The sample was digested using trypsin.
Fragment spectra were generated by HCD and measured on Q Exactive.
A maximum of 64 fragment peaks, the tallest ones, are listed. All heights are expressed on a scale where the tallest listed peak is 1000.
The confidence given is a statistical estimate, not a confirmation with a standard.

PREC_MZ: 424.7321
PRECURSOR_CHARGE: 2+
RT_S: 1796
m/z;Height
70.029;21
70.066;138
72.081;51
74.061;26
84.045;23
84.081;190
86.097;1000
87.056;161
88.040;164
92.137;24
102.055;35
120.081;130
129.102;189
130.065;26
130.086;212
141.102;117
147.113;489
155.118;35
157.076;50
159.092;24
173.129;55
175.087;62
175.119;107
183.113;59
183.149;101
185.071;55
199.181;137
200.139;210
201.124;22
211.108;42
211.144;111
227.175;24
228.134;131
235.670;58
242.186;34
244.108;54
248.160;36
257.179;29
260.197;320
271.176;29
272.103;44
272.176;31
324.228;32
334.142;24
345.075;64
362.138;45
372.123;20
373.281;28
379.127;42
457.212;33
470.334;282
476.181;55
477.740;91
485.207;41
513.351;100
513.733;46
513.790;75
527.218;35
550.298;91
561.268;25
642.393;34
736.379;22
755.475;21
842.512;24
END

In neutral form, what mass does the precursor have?
Take the m/z, subtract 1.00728, multiply what remains by 2, and you get 847.450 Da.

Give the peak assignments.
147.11 y1, 260.20 y2, 373.28 y3, 470.33 y4, 235.67 y4++, 228.13 b2, 379.13 b3, 476.18 b4, 129.10 y1-H2O, 130.09 y1-NH3, 242.19 y2-H2O, 211.11 b2-NH3, 87.06 a1, 200.14 a2, 183.15 int(PL-CO), 199.18 int(LI-CO), 211.14 int(PL), 227.18 int(LI), 324.23 int(PLI), 362.14 int(LC[Trioxidation]P), 70.07 P immonium, 84.08 K-NH3 immonium, 86.10 L/I immonium

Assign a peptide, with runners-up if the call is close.
NLC[Trioxidation]PLIK
P(correct): 90%
Alternatives: none found